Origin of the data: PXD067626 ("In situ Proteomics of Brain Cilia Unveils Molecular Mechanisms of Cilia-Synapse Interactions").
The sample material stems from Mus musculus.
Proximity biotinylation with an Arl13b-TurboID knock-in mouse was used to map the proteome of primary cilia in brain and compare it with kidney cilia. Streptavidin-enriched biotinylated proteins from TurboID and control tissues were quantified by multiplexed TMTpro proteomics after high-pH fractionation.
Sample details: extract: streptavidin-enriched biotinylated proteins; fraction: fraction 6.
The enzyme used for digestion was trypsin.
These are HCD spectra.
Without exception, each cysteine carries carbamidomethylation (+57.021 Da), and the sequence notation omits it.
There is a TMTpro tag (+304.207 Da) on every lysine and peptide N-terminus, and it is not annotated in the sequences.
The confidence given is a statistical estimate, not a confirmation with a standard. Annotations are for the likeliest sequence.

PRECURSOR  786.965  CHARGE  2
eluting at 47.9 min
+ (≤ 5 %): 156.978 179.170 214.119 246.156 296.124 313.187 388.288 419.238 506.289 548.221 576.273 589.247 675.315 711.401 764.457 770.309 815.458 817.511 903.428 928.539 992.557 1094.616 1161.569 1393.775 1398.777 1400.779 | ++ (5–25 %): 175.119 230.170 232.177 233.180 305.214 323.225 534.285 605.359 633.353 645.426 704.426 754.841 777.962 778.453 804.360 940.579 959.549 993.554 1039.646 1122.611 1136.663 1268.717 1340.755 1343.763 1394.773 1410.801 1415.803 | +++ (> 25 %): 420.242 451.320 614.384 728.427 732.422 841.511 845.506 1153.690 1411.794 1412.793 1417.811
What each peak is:
- 451.320: y_1
- 614.384: y_2
- 728.427: y_3
- 841.511: y_4
- 940.579: y_5
- 1039.646: y_6
- 1153.690: y_7
- 420.242: b_1
- 534.285: b_2
- 633.353: b_3
- 732.422: b_4
- 845.506: b_5
- 959.549: b_6
- 1122.611: b_7
- 711.401: y_3-NH3
- 1136.663: y_7-NH3
- 506.289: a_2
- 605.359: a_3
- 704.426: a_4
- 817.511: a_5
- 1094.616: a_7
- 777.962: precursor-H2O++
- 778.453: precursor-NH3++
- 214.119: internal NV
- 313.187: internal NVV
- 305.214: tag ion
Sequence: N[Deamidated]NVVINYK (confidence 99%)
Elemental formula: C59[13C]14H119N13[15N]4O20
Intensity explained: 60%
Bonds covered: 7 of 7
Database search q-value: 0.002
Source protein: Pre-mRNA-processing-splicing factor 8 (Prpf8, Q99PV0)
Protein positions: 1013-1020
Taxon: Mus musculus